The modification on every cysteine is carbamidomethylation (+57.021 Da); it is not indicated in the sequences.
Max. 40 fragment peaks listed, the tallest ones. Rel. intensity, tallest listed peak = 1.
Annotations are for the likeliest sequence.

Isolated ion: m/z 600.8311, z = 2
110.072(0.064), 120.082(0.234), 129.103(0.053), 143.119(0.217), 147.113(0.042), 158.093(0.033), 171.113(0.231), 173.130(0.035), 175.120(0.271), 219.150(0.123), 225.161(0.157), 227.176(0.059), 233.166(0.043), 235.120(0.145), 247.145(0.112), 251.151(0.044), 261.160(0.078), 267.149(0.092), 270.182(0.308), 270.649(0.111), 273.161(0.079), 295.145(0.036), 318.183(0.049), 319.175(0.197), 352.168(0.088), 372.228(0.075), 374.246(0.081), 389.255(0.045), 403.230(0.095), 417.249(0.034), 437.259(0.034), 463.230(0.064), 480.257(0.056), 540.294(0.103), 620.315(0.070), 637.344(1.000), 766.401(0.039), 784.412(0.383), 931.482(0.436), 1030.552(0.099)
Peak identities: 175.12 = y1, 403.23 = y3, 540.29 = y4, 637.34 = y5, 319.18 = y5(2+), 784.41 = y6, 931.48 = y7, 1030.55 = y8, 171.11 = b2, 270.18 = b3, 417.25 = b4, 158.09 = y1-17, 620.32 = y5-17, 766.40 = y6-18, 143.12 = a2, 389.26 = a4, 219.15 = int(VF-28), 235.12 = int(PH), 247.15 = int(VF), 251.15 = int(HL), 267.15 = int(FF-28), 295.15 = int(FF), 463.23 = int(PHLD), 110.07 = imm(H), 120.08 = imm(F)
ID: GLVFFPHLDR
Confidence: 99%
Theoretical neutral mass: 1199.6451 Da
Source protein: Nuclease EXOG, mitochondrial (EXOG, Q9Y2C4)
Residues: 277-286
Organism: Homo sapiens
Residues the ladder does not order: G1-L2, L8-D9

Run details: The sample comes from Homo sapiens. Ions fragmented via HCD.